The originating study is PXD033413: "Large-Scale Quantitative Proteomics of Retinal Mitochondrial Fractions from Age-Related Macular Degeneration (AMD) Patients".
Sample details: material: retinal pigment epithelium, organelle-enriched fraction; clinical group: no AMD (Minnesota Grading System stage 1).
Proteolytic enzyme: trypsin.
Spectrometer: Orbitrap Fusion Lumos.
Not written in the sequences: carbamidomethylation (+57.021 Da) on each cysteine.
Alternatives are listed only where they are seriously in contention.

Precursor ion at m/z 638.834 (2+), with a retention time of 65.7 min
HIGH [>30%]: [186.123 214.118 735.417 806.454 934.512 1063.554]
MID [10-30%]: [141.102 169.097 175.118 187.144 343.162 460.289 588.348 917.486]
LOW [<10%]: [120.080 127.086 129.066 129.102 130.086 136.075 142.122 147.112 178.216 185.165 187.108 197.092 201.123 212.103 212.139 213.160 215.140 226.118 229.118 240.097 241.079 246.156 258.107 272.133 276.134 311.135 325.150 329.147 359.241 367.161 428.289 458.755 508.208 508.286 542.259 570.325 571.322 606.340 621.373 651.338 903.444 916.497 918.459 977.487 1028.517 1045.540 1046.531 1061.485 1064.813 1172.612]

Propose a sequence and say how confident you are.
NVEQAFQTIAR
How sure: near certain

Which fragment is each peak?
y9 1063.554, a2 186.123, y7 806.454, y8 934.512, y6 735.417, b2 214.118, y5 588.348, b3 343.162, y1 175.118, y4 460.289, int TI-CO 187.144, y8-NH3 917.486, y9-NH3 1046.531, y9-H2O 1045.540, int EQ-H2O 240.097, imm. F 120.080, int EQA-H2O 311.135, y3 359.241, y2 246.156, int VE-CO 201.123, int TI 215.140, b5 542.259, b2-NH3 197.092, int EQ 258.107, y5-NH3 571.322, y8-H2O 916.497, int VE 229.118, y8-H2O^2 458.755, int FQ 276.134, b3-H2O 325.150, int EQA 329.147

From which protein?
Ras-related protein Rab-7a (RAB7A, P51149), residues 161 to 171.

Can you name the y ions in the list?
y1, y2, y3, y4, y5, y6, y7, y8 and y9.

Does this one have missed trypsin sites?
None.

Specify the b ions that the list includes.
b2, b3 and b5.